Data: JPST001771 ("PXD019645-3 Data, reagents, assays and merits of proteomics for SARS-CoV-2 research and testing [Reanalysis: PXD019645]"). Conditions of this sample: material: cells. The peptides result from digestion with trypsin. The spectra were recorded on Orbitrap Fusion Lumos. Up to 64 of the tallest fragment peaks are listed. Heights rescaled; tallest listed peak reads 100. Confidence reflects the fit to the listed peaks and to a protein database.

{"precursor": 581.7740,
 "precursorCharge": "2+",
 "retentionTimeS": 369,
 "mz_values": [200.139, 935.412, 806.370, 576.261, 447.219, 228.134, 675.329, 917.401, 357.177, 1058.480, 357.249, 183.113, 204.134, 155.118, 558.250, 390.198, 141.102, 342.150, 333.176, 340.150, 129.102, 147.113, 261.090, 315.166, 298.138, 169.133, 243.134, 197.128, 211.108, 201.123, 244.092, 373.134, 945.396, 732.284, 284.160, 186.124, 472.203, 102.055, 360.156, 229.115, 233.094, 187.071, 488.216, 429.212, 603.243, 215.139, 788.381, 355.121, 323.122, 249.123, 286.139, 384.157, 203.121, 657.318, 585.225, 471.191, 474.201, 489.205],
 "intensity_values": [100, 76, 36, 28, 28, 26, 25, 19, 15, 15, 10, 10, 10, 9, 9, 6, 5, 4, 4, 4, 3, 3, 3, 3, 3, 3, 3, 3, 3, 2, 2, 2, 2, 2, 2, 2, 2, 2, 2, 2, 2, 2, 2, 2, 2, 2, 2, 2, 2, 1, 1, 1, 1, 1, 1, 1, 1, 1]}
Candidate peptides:
  NIEMVEGGEGK - 99%
Modified residues: none
Theoretical neutral mass: 1161.5336 Da
Mass error: -0.1 ppm
Intensity explained: 84%
Backbone bonds with an ion: 9 of 10
Stretches of unproven order: N1-I2
Peak annotations: 200.139 a(2); 935.412 y(9); 806.370 y(8); 576.261 y(6); 447.219 y(5); 228.134 b(2); 675.329 y(7); 917.401 y(9)-H2O; 357.177 b(3); 204.134 y(2); 558.250 y(6)-H2O; 390.198 y(4); 342.150 int(EMV-H2O); 333.176 y(3); 340.150 b(3)-NH3; 129.102 y(1)-H2O; 147.113 y(1); 261.090 int(EM); 315.166 y(3)-H2O; 243.134 int(IE); 211.108 b(2)-NH3; 244.092 int(EGG); 373.134 int(EGGE); 186.124 y(2)-H2O; 102.055 immonium E; 360.156 int(EMV); 233.094 int(EM-CO); 187.071 int(EG); 488.216 b(4); 429.212 y(5)-H2O; 215.139 int(IE-CO); 286.139 int(VEG); 657.318 y(7)-H2O; 471.191 b(4)-NH3